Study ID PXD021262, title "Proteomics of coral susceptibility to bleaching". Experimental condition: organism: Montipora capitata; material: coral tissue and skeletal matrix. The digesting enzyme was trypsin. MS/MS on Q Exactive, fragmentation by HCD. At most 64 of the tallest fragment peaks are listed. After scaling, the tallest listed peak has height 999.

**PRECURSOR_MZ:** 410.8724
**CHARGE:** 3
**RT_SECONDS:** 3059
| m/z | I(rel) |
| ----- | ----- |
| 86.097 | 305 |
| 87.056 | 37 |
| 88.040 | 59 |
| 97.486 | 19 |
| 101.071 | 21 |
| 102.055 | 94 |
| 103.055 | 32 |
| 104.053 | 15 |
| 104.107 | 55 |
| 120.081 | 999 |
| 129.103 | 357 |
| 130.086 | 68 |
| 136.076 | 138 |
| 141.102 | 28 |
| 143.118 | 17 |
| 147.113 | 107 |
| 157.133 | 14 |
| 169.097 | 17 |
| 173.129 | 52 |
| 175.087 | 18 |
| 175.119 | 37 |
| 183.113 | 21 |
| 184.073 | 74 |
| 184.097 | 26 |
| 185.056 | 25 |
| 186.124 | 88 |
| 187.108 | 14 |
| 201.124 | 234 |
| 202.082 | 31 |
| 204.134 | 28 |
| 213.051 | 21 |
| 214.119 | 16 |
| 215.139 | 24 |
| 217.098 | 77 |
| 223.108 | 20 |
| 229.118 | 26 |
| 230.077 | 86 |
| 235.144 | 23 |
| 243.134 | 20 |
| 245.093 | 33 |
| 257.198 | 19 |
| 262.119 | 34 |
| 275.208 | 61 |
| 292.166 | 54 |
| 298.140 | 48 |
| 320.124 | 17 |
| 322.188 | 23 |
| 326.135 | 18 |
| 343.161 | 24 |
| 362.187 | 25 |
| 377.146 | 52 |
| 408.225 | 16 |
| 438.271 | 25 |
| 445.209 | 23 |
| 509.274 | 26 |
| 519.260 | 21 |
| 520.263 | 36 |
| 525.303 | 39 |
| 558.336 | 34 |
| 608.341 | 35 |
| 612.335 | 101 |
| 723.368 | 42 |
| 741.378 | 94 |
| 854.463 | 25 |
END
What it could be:
* FNDLESSYKK [99%]
Molecular formula: C55H83N13O19
Calculated monoisotopic mass: 1229.5928 Da
Share of listed intensity explained: 75%
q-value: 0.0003
Neutral mass: 1229.595 Da
Order not fixed by the main ion series: F1-N2
Peak assignments: 86.097: imm. L/I | 87.056: imm. N | 88.040: imm. D | 102.055: imm. E | 120.081: imm. F | 129.103: y1-H2O | 130.086: y1-NH3 | 136.076: imm. Y | 147.113: y1 | 201.124: DL-CO internal | 202.082: ND-CO internal | 215.139: LE-CO internal | 229.118: DL internal | 230.077: ND internal | 243.134: LE internal | 245.093: b2-NH3 | 257.198: y2-H2O | 262.119: b2 | 275.208: y2 | 292.166: YK internal | 343.161: NDL internal | 362.187: y6-H2O²⁺ | 377.146: b3 | 438.271: y3 | 525.303: y4 | 612.335: y5 | 723.368: y6-H2O | 741.378: y6 | 854.463: y7